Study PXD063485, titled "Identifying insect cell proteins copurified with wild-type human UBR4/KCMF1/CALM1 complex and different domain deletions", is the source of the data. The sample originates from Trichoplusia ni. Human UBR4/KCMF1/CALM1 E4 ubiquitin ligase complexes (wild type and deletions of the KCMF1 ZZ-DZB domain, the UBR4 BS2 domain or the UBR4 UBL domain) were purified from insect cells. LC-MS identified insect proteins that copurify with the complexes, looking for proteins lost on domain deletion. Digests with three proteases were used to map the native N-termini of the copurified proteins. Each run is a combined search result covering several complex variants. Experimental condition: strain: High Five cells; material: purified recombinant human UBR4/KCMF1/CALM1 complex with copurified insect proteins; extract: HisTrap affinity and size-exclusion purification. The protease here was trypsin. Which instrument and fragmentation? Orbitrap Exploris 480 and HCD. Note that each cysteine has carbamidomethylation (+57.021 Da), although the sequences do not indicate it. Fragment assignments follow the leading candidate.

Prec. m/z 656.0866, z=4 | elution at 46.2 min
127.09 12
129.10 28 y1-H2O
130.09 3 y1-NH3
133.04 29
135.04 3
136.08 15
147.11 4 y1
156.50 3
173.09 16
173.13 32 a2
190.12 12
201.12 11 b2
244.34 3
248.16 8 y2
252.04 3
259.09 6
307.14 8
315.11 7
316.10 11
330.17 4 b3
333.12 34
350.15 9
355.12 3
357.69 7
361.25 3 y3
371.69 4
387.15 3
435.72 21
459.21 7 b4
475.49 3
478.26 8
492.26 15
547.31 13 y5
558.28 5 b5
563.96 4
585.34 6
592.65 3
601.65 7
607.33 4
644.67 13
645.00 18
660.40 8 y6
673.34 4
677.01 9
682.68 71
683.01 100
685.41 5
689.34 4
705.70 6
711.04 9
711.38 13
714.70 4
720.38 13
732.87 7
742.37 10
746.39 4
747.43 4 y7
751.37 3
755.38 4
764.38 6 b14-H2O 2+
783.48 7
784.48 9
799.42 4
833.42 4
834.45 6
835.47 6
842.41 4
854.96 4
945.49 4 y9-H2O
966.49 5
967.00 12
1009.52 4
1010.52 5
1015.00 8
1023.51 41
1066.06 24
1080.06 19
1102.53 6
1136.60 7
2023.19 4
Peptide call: SLEEVKPPDNHPTTLESSLADITK
Match confidence: high, 90%
Not ruled out: -
Elemental formula: C113H185N29O42
Precursor error: -2.2 ppm
Backbone bonds with an ion: 10 of 23
Protein match: non-specific serine/threonine protein kinase (LOC113492874, A0A7E5VDN2)
Taxon: Trichoplusia ni
Neutral mass: 2620.317 Da
Stretches of unproven order: S1-L2, K6-S17, A20-D21